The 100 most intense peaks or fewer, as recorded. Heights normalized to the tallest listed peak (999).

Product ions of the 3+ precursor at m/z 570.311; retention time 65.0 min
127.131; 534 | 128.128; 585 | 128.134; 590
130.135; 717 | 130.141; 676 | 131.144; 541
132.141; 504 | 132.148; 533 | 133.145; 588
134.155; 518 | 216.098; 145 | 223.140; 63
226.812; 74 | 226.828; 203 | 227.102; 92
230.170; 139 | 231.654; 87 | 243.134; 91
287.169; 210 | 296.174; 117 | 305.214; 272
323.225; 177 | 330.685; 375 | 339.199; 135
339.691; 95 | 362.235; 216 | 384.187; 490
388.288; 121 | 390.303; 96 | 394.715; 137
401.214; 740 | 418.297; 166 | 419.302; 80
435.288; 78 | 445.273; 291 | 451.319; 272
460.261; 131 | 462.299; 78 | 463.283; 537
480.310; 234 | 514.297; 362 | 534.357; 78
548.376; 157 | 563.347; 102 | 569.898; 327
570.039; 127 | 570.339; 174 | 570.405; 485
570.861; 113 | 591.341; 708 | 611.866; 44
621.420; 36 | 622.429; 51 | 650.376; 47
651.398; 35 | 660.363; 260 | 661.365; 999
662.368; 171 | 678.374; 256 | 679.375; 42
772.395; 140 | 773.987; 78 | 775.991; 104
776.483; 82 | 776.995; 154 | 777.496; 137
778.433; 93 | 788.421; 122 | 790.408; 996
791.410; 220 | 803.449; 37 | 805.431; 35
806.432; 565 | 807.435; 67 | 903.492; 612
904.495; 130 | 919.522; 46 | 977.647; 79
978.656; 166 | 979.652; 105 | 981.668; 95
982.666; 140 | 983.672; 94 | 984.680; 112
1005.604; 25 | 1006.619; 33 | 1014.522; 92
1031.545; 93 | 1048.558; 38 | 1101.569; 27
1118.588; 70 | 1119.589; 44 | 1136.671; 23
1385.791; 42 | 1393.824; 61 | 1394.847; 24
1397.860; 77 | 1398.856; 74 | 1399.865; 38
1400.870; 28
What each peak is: 401.214 y3 | 514.297 y4 | 661.365 y5 | 790.408 y6 | 903.492 y7 | 1031.545 y8 | 1118.588 y9 | 362.235 b1 | 463.283 b2 | 591.341 b3 | 678.374 b4 | 806.432 b5 | 919.522 b6 | 1048.558 b7 | 384.187 y3-17 | 772.395 y6-18 | 1014.522 y8-17 | 445.273 b2-18 | 660.363 b4-18 | 788.421 b5-18 | 435.288 a2 | 563.347 a3 | 650.376 a4 | 778.433 a5 | 216.098 int QS | 227.102 int PE | 243.134 int LE | 305.214 cleaved tag | 127.131 reporter | 128.128 reporter | 128.134 reporter | 130.135 reporter | 130.141 reporter | 131.144 reporter | 132.141 reporter | 132.148 reporter | 133.145 reporter | 134.155 reporter | 662.368 y5+i | 679.375 b4+i | 791.410 y6+i | 807.435 b5+i | 904.495 y7+i | 1119.589 y9+i
Best hit: (+304.21)-GTQSQLEFLPER
Conf.: firm, 99%
Could also be: none close
Modifications: a TMTpro tag on the N-terminus; Formula: C69[13C]7H122N18[15N]2O24; Taxon: Bdellovibrio bacteriovorus

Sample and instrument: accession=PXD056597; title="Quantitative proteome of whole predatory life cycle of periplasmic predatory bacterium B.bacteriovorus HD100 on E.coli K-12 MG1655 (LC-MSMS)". Organism of origin: Bdellovibrio bacteriovorus HD100. Recorded for this sample: strain: HD100 and K-12 MG1655; material: cell pellet; genotype: wild type; medium: Ca/HEPES buffer. Digested with trypsin. Instrument of acquisition: Orbitrap Fusion Lumos.